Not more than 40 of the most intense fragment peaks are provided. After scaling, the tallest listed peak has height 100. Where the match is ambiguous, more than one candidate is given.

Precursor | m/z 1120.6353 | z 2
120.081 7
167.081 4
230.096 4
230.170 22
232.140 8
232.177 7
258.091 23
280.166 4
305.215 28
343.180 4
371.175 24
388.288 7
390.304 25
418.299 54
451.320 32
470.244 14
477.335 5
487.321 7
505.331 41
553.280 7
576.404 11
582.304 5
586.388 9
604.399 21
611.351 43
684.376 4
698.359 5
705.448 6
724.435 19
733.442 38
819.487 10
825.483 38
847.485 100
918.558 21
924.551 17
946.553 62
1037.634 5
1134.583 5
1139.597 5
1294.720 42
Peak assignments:
451.320,y1 +K(+304.21)
611.351,y2 +C(+57.02)
724.435,y3 +L
825.483,y4 +T
924.551,y5 +V
1037.634,y6 +I
1294.720,y8 +PC(+57.02)
418.299,b1 +(+304.21)-L
505.331,b2 +S
604.399,b3 +V
733.442,b4 +E
847.485,b5 +N
946.553,b6 +V
487.321,b2-H2O
586.388,b3-H2O
390.304,a1
477.335,a2
576.404,a3
705.448,a4
819.487,a5
918.558,a6
230.096,int. PC(+57.02)-CO
258.091,int. PC(+57.02)
371.175,int. PC(+57.02)I
470.244,int. VPC(+57.02)I
684.376,int. PC(+57.02)IVTL
305.215,intact tag
Call: (+304.21)-LSVENVPC(+57.02)IVTLC(+57.02)K(+304.21)
Probability: 0.99
Mass error: -0.2 ppm | Explained intensity: 89% | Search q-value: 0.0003 | Species: Homo sapiens | Measured neutral mass: 2239.256 Da

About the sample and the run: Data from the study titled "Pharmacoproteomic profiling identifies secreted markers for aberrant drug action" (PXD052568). Organism of origin: Homo sapiens. The proteins underwent trypsin digestion.